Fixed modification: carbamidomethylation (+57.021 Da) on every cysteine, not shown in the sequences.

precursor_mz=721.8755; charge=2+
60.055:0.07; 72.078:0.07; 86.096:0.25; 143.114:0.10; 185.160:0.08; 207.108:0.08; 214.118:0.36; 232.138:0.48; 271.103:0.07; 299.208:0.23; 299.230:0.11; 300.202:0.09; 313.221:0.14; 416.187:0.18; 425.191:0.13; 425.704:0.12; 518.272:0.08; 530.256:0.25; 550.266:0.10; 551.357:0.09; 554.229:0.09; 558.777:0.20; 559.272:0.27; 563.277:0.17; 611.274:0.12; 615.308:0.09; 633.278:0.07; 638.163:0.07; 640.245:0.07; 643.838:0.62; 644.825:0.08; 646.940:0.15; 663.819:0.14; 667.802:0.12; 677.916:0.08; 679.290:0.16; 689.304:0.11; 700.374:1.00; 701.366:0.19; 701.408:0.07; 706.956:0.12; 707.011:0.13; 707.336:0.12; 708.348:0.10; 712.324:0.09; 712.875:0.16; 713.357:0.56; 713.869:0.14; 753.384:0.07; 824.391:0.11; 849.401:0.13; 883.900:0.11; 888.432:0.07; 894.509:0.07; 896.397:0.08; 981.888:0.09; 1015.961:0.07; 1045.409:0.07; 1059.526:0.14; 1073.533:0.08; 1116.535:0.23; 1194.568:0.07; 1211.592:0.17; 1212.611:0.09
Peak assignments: y2 +GR at 232.138, y5 +TYD at 611.274, y6 +T at 712.324, y7 +H at 849.401, y7++ at 425.191, y9 +PL at 1059.526, y9++ at 530.256, y10 +G at 1116.535, y10++ at 558.777, y11++ +L at 615.308, y12++ +G at 643.838, b2 +[+43.0058]-LG at 214.118, b11 at 1211.592, y7-H2O++ at 416.187, y10-NH3++ at 550.266, y11-NH3 at 1212.611, a3 at 299.208, p-H2O++ at 712.875, p-NH3++ at 713.357, immonium L/I at 86.096
Putative IDs:
1. [+43.0058]-LGLGPLHTTYDGR 0.70
Measured neutral mass: 1441.736 Da

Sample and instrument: Species: Haloferax mediterranei ATCC 33500. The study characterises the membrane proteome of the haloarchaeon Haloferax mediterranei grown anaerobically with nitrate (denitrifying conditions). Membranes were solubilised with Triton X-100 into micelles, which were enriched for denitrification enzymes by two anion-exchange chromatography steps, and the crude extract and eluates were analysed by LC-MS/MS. Enzymatic digestion was performed using trypsin. Fragmentation = CID.